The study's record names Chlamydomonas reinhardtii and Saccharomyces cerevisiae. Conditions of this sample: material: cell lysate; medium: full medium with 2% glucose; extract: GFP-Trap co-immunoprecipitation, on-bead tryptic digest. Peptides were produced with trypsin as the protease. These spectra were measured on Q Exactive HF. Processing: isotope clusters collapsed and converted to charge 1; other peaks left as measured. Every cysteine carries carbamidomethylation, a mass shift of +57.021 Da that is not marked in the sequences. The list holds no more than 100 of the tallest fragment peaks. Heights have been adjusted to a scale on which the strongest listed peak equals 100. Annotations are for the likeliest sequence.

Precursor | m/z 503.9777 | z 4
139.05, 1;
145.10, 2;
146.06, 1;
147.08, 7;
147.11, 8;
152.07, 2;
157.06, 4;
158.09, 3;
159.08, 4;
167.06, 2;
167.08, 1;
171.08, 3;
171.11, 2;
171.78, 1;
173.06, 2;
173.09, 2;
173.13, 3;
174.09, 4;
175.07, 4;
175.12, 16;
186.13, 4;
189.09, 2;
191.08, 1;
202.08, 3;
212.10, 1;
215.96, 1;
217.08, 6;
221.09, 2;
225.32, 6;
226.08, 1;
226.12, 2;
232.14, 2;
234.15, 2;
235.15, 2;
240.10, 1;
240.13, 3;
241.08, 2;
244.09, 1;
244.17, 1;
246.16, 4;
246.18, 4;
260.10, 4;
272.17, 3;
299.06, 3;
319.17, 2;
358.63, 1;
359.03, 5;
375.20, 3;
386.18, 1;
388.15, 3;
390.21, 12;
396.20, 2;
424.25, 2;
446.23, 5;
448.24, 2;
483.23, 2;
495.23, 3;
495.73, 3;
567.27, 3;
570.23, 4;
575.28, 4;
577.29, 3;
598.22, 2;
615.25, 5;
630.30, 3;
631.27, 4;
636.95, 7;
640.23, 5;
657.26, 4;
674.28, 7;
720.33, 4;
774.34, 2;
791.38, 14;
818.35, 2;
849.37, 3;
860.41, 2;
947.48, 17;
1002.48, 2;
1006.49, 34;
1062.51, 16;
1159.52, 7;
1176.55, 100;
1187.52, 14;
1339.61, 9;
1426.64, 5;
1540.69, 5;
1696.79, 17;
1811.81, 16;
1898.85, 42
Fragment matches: y10+ (1176.55) | y16+ (1898.85) | y8+ (947.48) | y14+ (1696.79) | y9+ (1062.51) | y1+ (175.12) | y15+ (1811.81) | y7+ (791.38) | y11+ (1339.61) | b6+ (674.28) | y10-NH3+ (1159.52) | y13+ (1540.69) | y12+ (1426.64) | a2+ (174.09) | b6-NH3+ (657.26) | b5-NH3+ (570.23) | y1-NH3+ (158.09) | b2+ (202.08) | int. NDRP (483.23) | int. PQ (226.12) | y7++ (396.20) | int. DRN (386.18)
Top hit: NSDRNSYNDRPQGGNYR (confident)
PTMs: none
Elemental formula: C80H121N31O31
Explained intensity: 55%
Bonds covered: 11 of 16
Protein match: ATP-dependent RNA helicase DBP2 (DBP2, P24783)
Position in protein: 27-43
Protein's organism: Saccharomyces cerevisiae
Precursor neutral mass: 2011.882 Da
Order taken from the database: P11-Y16